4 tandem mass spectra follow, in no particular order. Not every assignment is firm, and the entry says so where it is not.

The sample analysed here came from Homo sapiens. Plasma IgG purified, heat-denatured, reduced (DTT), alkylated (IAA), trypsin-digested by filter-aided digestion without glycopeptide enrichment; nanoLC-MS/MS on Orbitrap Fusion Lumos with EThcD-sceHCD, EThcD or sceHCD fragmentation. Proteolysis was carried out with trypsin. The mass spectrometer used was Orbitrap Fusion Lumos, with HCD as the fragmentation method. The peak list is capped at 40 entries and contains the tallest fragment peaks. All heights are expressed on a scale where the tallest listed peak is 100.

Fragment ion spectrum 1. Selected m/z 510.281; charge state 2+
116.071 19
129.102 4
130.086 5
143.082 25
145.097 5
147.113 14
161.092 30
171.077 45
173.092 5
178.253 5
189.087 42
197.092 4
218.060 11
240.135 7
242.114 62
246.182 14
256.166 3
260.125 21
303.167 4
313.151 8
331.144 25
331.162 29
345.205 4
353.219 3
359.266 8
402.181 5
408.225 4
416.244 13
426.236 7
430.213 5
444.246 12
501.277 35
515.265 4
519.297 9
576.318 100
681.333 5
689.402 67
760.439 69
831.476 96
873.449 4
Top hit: STAALGC(cam)LVK (almost certain, 99%)
Calculated mass: 1018.5481 Da
Cleavages seen: 8 of 9
Neutral mass: 1018.547 Da
Identified fragments: y1-H2O at 129.102; y1-NH3 at 130.086; int. AA at 143.082; int. TA-CO at 145.097; y1 at 147.113; a2 at 161.092; b2-H2O at 171.077; int. TA at 173.092; b2 at 189.087; int. GC(cam) at 218.060; b3-H2O at 242.114; y2 at 246.182; int. AAL at 256.166; b3 at 260.125; a4 at 303.167; b4-H2O at 313.151; int. LGC(cam) at 331.144; b4 at 331.162; y6++ at 345.205; y3 at 359.266; int. ALGC(cam) at 402.181; y8++ at 416.244; b5-H2O at 426.236; int. GC(cam)LV at 430.213; b5 at 444.246; y4 at 519.297; y5 at 576.318; y6 at 689.402; y7 at 760.439; y8 at 831.476; b9 at 873.449

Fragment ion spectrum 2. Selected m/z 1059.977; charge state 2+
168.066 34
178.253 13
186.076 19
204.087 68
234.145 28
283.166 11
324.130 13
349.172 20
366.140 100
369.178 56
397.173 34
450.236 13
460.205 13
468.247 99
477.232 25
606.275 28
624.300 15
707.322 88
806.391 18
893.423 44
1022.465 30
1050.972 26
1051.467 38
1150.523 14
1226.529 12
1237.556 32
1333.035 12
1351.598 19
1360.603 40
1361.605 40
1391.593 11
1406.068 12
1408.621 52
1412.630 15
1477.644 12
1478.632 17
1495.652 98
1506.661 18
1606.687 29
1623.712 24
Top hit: VDN(-nh3)ALQSGNSQESVTEQDSK (more likely than not, 70%)
Neutral mass: 2117.939 Da
Identified fragments: y2 at 234.145; y3 at 349.172; int. DN(-nh3)AL at 397.173; y4-NH3 at 460.205; y4 at 477.232; y5 at 606.275; b6 at 624.300; y6 at 707.322; y7 at 806.391; y8 at 893.423; y9 at 1022.465; prec-H2O++ at 1050.972; prec-NH3++ at 1051.467; y10 at 1150.523; b12 at 1226.529; y11 at 1237.556; y12 at 1351.598; y13-NH3 at 1391.593; y13 at 1408.621; b14 at 1412.630; y14-H2O at 1477.644; y14-NH3 at 1478.632; y14 at 1495.652; y15-NH3 at 1606.687; y15 at 1623.712

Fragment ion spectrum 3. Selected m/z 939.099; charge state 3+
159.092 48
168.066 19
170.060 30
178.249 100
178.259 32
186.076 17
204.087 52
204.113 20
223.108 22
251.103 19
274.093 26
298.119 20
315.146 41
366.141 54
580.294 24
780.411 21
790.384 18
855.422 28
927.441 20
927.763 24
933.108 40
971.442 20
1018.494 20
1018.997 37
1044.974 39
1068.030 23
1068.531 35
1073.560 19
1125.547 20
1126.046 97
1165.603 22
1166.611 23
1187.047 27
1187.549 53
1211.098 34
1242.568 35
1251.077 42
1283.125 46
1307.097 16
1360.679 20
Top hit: unknown
Neutral mass: 2814.275 Da

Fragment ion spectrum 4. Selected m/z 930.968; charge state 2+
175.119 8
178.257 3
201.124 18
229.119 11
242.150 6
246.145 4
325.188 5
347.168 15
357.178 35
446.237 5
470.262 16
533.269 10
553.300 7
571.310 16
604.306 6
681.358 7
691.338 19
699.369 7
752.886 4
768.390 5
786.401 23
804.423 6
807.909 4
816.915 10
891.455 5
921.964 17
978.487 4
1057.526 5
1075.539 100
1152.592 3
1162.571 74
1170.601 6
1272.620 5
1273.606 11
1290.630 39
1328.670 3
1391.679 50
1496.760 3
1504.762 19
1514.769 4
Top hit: DIQLTQSPSSLSASVGDR (almost certain, 99%)
Calculated mass: 1859.9225 Da
Cleavages seen: 15 of 17
Protein: Probable non-functional immunoglobulinn kappa variable 1-37 (IGKV1-37, A0A075B6S9)
Species: Homo sapiens
Neutral mass: 1859.921 Da
Identified fragments: y1 at 175.119; a2 at 201.124; b2 at 229.119; int. IQ at 242.150; y3 at 347.168; b3 at 357.178; y4 at 446.237; b4 at 470.262; y5 at 533.269; b5-H2O at 553.300; b5 at 571.310; y6 at 604.306; b6-H2O at 681.358; y7 at 691.338; b6 at 699.369; y15++ at 752.886; b7-H2O at 768.390; b7 at 786.401; y8 at 804.423; y16-H2O++ at 807.909; y16++ at 816.915; y9 at 891.455; prec-H2O++ at 921.964; y10 at 978.487; b10 at 1057.526; y11 at 1075.539; b11-H2O at 1152.592; y12 at 1162.571; b11 at 1170.601; y13-H2O at 1272.620; y13-NH3 at 1273.606; y13 at 1290.630; b13 at 1328.670; y14 at 1391.679; b15-H2O at 1496.760; y15 at 1504.762; b15 at 1514.769